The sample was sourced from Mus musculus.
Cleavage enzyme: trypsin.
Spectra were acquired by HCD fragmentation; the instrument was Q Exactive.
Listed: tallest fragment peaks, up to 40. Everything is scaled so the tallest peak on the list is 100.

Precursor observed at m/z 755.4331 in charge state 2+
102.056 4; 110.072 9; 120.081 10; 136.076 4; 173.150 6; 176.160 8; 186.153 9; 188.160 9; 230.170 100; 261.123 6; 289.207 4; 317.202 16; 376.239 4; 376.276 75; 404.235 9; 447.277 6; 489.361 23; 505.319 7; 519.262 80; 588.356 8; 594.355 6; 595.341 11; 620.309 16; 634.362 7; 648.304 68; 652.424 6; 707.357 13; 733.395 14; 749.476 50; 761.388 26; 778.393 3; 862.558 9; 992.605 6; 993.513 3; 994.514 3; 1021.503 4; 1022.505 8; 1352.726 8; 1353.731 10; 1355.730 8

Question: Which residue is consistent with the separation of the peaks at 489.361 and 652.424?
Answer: A gap of 163.063 fits tyrosine (Y), residue mass 163.063.

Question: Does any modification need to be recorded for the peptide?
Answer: The answer is yes: a TMT 6/10/11-plex tag on the N-terminus and a TMT 6/10/11-plex tag on K9.

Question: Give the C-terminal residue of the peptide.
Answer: K (lysine).

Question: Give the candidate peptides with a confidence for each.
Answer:
1. (tmt)-SSDELPYLK(tmt) 99%

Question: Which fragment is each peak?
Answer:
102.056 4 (Imm-E); 110.072 9 (unknown); 120.081 10 (unknown); 136.076 4 (Imm-Y); 173.150 6 (unknown); 176.160 8 (unknown); 186.153 9 (unknown); 188.160 9 (unknown); 230.170 100 (whole tag); 261.123 6 (internal PY); 289.207 4 (a1); 317.202 16 (b1); 376.239 4 (a2); 376.276 75 (y1); 404.235 9 (b2); 447.277 6 (unknown); 489.361 23 (y2); 505.319 7 (unknown); 519.262 80 (b3); 588.356 8 (unknown); 594.355 6 (unknown); 595.341 11 (unknown); 620.309 16 (a4); 634.362 7 (unknown); 648.304 68 (b4); 652.424 6 (y3); 707.357 13 (unknown); 733.395 14 (a5); 749.476 50 (y4); 761.388 26 (b5); 778.393 3 (unknown); 862.558 9 (y5); 992.605 6 (unknown); 993.513 3 (a7); 994.514 3 (a7 iso1); 1021.503 4 (b7); 1022.505 8 (unknown); 1352.726 8 (unknown); 1353.731 10 (unknown); 1355.730 8 (unknown)

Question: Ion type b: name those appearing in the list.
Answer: b1, b2, b3, b4, b5 and b7.

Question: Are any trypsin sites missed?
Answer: Count: 0.

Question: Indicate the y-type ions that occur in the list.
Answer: y1, y2, y3, y4 and y5.

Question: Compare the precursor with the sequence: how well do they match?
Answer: The expected m/z is 755.4319, making the error +1.6 ppm.